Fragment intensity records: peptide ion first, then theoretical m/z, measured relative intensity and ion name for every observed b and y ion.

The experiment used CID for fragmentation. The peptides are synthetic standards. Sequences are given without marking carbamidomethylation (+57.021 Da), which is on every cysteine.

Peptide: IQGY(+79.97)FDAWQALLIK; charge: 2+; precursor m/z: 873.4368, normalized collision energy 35
260.1969 ... 3 (y2)
299.1714 ... 2 (b3)
373.2809 ... 21 (y3)
471.7922 ... 4 (y8^2)
486.3650 ... 14 (y4)
529.3057 ... 2 (y9^2)
542.2010 ... 18 (b4)
557.4021 ... 17 (y5)
602.8398 ... 8 (y10^2)
685.4607 ... 29 (y6)
689.2695 ... 8 (b5)
724.3547 ... 7 (y11^2)
752.8654 ... 16 (y12^2)
804.2964 ... 16 (b6)
816.8947 ... 48 (y13^2)
942.5771 ... 22 (y8)
1057.6040 ... 25 (y9)
1061.4128 ... 19 (b8)
1189.4714 ... 8 (b9)
1204.6725 ... 46 (y10)
1260.5085 ... 10 (b10)
1373.5925 ... 21 (b11)
1447.7021 ... 9 (y11)
1486.6766 ... 11 (b12)
1504.7236 ... 100 (y12)
1599.7607 ... 10 (b13)

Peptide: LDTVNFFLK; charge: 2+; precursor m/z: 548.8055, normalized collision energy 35
229.1183 ... 35 (b2)
260.1969 ... 7 (y2)
330.1660 ... 11 (b3)
384.2262 ... 3 (y6^2)
407.2653 ... 13 (y3)
429.2344 ... 7 (b4)
434.7500 ... 17 (y7^2)
492.2635 ... 2 (y8^2)
554.3337 ... 9 (y4)
668.3766 ... 66 (y5)
690.3457 ... 3 (b6)
767.4450 ... 23 (y6)
837.4141 ... 3 (b7)
868.4927 ... 100 (y7)
950.4982 ... 8 (b8)
983.5197 ... 13 (y8)

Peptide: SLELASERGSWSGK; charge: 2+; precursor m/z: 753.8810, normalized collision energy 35
291.1663 ... 19 (y3)
330.1660 ... 20 (b3)
443.2500 ... 11 (b4)
477.2456 ... 13 (y4)
497.2411 ... 9 (y9^2)
514.2871 ... 5 (b5)
515.7618 ... 3 (b10^2)
532.7596 ... 13 (y10^2)
564.2776 ... 4 (y5)
589.3016 ... 89 (y11^2)
601.3192 ... 4 (b6)
621.2991 ... 25 (y6)
653.8229 ... 80 (y12^2)
680.8282 ... 7 (b13^2)
710.3650 ... 26 (y13^2)
730.3618 ... 9 (b7)
777.4002 ... 43 (y7)
886.4629 ... 23 (b8)
906.4428 ... 25 (y8)
943.4843 ... 5 (b9)
993.4749 ... 100 (y9)
1030.5164 ... 33 (b10)
1064.5120 ... 71 (y10)
1177.5961 ... 29 (y11)
1216.5957 ... 54 (b11)
1303.6277 ... 36 (b12)
1306.6385 ... 24 (y12)
1360.6492 ... 30 (b13)

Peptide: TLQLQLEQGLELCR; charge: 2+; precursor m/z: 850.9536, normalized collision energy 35
335.1496 ... 23 (y2)
343.1976 ... 12 (b3)
438.2238 ... 5 (y7^2)
448.2337 ... 50 (y3)
456.2816 ... 11 (b4)
559.2872 ... 4 (y9^2)
577.2762 ... 100 (y4)
584.3402 ... 14 (b5)
679.8585 ... 17 (y11^2)
690.3604 ... 19 (y5)
697.4243 ... 27 (b6)
743.8878 ... 55 (y12^2)
747.3818 ... 82 (y6)
800.4298 ... 2 (y13^2)
826.4669 ... 31 (b7)
875.4404 ... 59 (y7)
954.5255 ... 35 (b8)
1004.4830 ... 77 (y8)
1011.5469 ... 15 (b9)
1117.5670 ... 62 (y9)
1124.6310 ... 64 (b10)
1245.6256 ... 37 (y10)
1253.6736 ... 49 (b11)
1358.7097 ... 24 (y11)
1366.7577 ... 26 (b12)
1526.7883 ... 14 (b13)